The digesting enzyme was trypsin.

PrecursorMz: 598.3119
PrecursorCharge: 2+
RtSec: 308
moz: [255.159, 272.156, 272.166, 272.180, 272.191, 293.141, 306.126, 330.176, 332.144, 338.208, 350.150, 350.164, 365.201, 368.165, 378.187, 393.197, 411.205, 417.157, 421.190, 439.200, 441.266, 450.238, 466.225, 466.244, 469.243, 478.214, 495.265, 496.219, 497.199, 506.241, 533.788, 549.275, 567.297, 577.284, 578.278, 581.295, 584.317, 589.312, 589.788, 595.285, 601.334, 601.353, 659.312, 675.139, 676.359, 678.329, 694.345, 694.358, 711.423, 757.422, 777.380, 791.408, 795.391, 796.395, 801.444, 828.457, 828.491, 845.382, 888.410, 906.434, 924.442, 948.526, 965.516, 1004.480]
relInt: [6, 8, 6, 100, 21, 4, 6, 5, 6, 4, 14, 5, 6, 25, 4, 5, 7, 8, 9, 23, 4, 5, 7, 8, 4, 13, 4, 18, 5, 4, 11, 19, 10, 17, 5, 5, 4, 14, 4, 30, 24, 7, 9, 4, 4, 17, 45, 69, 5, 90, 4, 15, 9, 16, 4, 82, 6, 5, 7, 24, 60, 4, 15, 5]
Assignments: 350.150 b3-H2O, 421.190 b4-H2O, 439.200 b4, 478.214 b5-H2O, 496.219 b5, 533.788 y10^2, 577.284 b6-H2O, 589.312 parent-H2O^2, 589.788 parent-NH3^2, 595.285 b6, 601.334 y5, 678.329 b7-H2O, 757.422 y7, 791.408 b8-H2O, 828.457 y8, 906.434 b9-H2O, 924.442 b9, 965.516 y9
ID: ETHAGVTLDPR (confidence 99%)
Molecular formula: C50H82N16O18
Share of listed intensity explained: 48%